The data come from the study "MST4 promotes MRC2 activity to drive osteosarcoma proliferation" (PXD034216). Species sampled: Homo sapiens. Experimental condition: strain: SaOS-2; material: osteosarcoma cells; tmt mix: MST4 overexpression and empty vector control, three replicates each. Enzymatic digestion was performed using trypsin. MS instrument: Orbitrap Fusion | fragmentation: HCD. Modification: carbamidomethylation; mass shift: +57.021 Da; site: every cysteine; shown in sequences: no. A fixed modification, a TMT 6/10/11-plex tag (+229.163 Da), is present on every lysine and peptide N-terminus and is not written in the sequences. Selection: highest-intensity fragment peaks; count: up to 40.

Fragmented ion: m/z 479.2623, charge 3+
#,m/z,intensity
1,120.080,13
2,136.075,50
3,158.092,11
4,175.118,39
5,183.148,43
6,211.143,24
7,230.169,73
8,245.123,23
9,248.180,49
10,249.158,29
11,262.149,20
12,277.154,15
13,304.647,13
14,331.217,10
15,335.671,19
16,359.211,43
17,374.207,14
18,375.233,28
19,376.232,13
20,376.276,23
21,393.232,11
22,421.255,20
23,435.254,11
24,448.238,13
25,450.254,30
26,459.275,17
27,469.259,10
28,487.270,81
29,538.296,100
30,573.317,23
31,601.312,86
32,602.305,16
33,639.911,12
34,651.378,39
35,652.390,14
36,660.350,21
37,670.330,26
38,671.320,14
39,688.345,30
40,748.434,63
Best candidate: EQNSPIYISR
Match probability: 99%
Theoretical neutral mass: 1434.7670 Da
Precursor error: -1.3 ppm
Matched intensity: 78%
Bond coverage: 9 of 9
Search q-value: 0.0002
Residues the ladder does not order: none
Ion assignments:
m/z 538.296: y4
m/z 601.312: b3
m/z 487.270: b2
m/z 230.169: tag ion
m/z 748.434: y6
m/z 136.075: imm Y
m/z 359.211: b1
m/z 183.148: PI-CO internal
m/z 175.118: y1
m/z 651.378: y5
m/z 688.345: b4
m/z 249.158: IY-CO internal
m/z 375.233: y3
m/z 670.330: b4-H2O
m/z 211.143: PI internal
m/z 245.123: y2-NH3
m/z 573.317: a3
m/z 660.350: a4
m/z 262.149: y2
m/z 459.275: a2
m/z 277.154: IY internal
m/z 374.207: PIY internal
m/z 671.320: b4-NH3
m/z 158.092: y1-NH3
m/z 331.217: a1
m/z 469.259: b2-H2O